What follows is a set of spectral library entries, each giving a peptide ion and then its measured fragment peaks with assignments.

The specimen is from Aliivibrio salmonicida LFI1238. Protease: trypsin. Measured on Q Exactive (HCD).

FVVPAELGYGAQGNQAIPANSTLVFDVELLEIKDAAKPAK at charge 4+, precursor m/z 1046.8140
-----
298.140 [34.5] [int PAE]
300.130 [9.8] [int QGN]
301.191 [6.1]
314.146 [5.7] [int NQA]
315.203 [50.2] [y3]
346.212 [28.8] [b3]
352.162 [5.5]
370.172 [13.3] [int PANS]
371.168 [8.0] [int AQGN]
383.229 [5.4]
411.163 [7.4]
411.224 [19.7] [int PAEL]
428.189 [7.1] [int QGNQ]
435.199 [7.5]
443.297 [10.2] [y4]
453.209 [14.7]
468.248 [4.9] [int PAELG]
471.220 [8.7] [int PANST]
482.200 [6.7]
514.300 [8.5] [b5]
544.278 [5.5]
548.282 [6.2]
549.263 [5.5]
556.247 [6.8]
556.309 [5.6]
566.294 [16.7]
567.283 [5.9]
584.304 [17.0] [int PANSTL]
585.372 [16.7] [y6]
593.779 [24.0]
620.786 [5.5]
629.297 [34.1]
631.308 [12.9] [int PAELGY]
643.345 [6.9] [b6]
657.361 [8.8]
666.346 [8.2]
678.831 [9.7]
683.372 [16.7] [y7-NH3]
700.400 [11.9] [y7]
756.428 [16.2] [b7]
759.368 [6.8]
766.381 [5.1]
776.332 [8.2]
801.898 [4.8]
802.398 [5.7]
818.455 [5.1]
823.791 [9.7] [y23 3+]
824.126 [16.4] [y23 3+ 13C]
828.494 [12.5] [y8]
830.345 [5.3]
847.368 [9.2]
887.425 [11.3]
894.002 [6.1] [y16 2+]
941.579 [9.2] [y9]
943.534 [6.7] [y17 2+]
944.441 [5.4]
945.467 [13.3]
960.449 [6.1]
972.480 [6.3]
976.516 [8.4] [b9]
1000.079 [5.1] [y18 2+]
1058.479 [6.2]
1070.622 [15.0] [y10]
1073.531 [8.0]
1075.516 [5.0]
1089.500 [5.3]
1094.619 [8.1]
1104.574 [5.8] [b11]
1151.141 [6.6] [y21 2+]
1169.525 [6.8]
1173.577 [5.1]
1183.707 [10.9] [y11]
1186.547 [18.5]
1187.163 [5.6]
1225.080 [7.7]
1226.194 [6.5]
1226.682 [13.1] [y23-NH3 2+]
1232.632 [5.0] [b12]
1235.185 [100.0] [y23 2+]
1240.563 [9.8]
1257.585 [24.8]
1275.571 [5.7]
1286.662 [4.8]
1291.731 [9.3] [y24 2+]
1292.228 [16.6] [y24 2+ 13C]
1296.789 [9.8] [y12]
1327.244 [5.3] [y25 2+]
1370.671 [9.3]
1389.629 [9.5]
1425.834 [13.4] [y13]
1472.799 [5.5]
1524.900 [12.8] [y14]
1536.695 [5.6]
1602.799 [6.0] [b16]
1637.743 [6.1]
1639.930 [13.6] [y15]
1786.996 [28.4] [y16]
1886.060 [16.5] [y17]
2155.168 [6.2]
2156.170 [10.0]
-----
Chance of being right: 99%